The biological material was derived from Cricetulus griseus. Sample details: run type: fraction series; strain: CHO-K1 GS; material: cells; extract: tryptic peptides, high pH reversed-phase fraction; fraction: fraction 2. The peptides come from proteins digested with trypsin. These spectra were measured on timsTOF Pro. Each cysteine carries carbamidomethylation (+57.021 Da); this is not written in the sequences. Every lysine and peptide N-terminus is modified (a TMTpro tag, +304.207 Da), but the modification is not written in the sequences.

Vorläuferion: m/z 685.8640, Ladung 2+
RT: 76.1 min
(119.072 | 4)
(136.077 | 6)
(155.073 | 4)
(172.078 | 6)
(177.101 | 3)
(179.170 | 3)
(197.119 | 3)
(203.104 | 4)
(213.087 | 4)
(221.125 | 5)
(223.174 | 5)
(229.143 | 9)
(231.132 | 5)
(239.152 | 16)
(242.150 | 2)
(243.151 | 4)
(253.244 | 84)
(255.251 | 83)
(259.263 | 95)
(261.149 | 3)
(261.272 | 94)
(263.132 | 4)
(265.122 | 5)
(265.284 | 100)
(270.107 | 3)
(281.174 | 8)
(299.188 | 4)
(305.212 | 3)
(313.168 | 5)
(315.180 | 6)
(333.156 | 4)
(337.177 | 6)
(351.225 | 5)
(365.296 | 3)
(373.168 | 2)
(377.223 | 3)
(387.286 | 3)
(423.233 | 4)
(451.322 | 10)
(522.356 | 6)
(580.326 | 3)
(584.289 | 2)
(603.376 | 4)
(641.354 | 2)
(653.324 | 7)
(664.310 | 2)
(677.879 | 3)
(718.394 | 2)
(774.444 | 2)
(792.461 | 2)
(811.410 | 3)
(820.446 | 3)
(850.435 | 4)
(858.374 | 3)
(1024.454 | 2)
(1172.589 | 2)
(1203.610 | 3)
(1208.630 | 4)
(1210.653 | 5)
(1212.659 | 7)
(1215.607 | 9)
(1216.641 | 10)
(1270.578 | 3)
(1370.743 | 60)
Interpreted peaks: nothing assigned
Best match: not identified